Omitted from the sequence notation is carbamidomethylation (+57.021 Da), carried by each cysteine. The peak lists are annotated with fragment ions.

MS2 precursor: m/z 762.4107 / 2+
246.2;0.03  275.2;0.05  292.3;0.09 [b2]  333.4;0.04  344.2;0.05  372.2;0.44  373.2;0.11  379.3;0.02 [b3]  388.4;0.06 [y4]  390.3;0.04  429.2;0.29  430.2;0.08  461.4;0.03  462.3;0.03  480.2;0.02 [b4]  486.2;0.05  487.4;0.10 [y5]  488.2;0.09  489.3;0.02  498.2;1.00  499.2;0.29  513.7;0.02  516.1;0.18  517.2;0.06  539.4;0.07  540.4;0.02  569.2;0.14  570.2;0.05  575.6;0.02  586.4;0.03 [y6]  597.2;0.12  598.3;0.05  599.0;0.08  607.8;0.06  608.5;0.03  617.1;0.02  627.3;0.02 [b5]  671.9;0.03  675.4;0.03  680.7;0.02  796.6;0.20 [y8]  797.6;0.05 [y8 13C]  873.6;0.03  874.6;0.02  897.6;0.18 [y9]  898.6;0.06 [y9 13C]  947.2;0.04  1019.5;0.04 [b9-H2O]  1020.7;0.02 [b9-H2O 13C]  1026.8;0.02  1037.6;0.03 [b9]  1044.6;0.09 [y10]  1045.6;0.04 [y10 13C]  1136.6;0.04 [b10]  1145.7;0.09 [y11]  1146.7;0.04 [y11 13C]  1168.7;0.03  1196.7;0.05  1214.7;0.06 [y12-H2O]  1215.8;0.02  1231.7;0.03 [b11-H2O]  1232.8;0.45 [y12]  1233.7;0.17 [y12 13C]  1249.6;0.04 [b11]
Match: YQSTM[Oxidation]TPLVVIAGK
Certainty: very high, 99%
Could also be: nothing close
Molecular formula: C68H114N16O21S
Monoisotopic mass: 1522.8065 Da
Explained intensity: 34%
Bonds covered: 9 of 13
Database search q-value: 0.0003
Source protein: Aconitate hydratase (B9G79_03475, A0A1Z3N5E4)
Species: Bdellovibrio bacteriovorus
Stretches of unproven order: Y1-Q2, P7-L8, A12-K14

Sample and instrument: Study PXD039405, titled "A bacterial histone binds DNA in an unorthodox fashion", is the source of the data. Conditions of this sample: organism: Bdellovibrio bacteriovorus; material: cells; extract: sucrose gradient top fraction (soluble cytosolic proteins); method: LTQ Orbitrap Velos, CID, 120 min stepped gradient. The peptides come from proteins digested with trypsin. Fragmented using CID. Expect fragment mass errors of up to 0.5 m/z.